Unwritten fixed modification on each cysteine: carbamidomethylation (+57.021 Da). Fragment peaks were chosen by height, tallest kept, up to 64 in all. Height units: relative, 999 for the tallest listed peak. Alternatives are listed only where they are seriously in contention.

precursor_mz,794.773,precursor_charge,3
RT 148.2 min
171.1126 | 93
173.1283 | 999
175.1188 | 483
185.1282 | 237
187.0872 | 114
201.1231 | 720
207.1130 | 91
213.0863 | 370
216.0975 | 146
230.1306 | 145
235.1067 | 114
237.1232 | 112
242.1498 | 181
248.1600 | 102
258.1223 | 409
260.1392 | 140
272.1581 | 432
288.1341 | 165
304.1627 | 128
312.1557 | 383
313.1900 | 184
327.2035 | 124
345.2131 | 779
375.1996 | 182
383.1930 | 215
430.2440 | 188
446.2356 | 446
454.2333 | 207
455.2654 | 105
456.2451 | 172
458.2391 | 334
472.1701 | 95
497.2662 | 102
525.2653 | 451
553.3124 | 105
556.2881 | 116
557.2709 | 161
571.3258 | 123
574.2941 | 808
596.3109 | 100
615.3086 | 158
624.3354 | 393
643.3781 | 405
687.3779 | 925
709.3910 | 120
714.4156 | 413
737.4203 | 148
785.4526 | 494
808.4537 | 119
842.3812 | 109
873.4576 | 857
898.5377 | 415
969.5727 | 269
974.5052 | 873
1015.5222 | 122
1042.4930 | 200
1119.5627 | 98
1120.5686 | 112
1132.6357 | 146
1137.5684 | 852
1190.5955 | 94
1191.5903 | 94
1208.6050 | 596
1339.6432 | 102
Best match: ALPDVAAAVINTNYALAAGLQPTK
Reliability: 0.90
Modifications: none
Chemical formula: C107H176N28O33
Calculated monoisotopic mass: 2381.2955 Da
Organism: Cupriavidus metallidurans
Order not shown by the fragments: A1-L2, P3-A8, I10-N13, G19-Q21, T23-K24
Interpreted peaks: y2+ +TK = 248.1600, y3+ +P = 345.2131, y6+ +GLQ = 643.3781, y7+ +A = 714.4156, y8+ +A = 785.4526, y9+ +L = 898.5377, y10+ +A = 969.5727, y11+ +Y = 1132.6357, b2+ +AL = 185.1282, b8+ = 709.3910, b9+ +V = 808.4537, y3-H2O+ = 327.2035, y4-H2O+ = 455.2654, y4-NH3+ = 456.2451, y6-H2O++ = 313.1900, int. VAA = 242.1498, int. PDV = 312.1557, int. PDVA = 383.1930, int. PDVAA = 454.2333, int. PDVAAA = 525.2653

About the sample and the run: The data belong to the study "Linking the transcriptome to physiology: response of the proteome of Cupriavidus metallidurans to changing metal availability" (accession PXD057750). In terms of species, the sample is from Cupriavidus metallidurans CH34. The peptides result from digestion with trypsin. Fragment spectra were generated by HCD and measured on Orbitrap Exploris 480.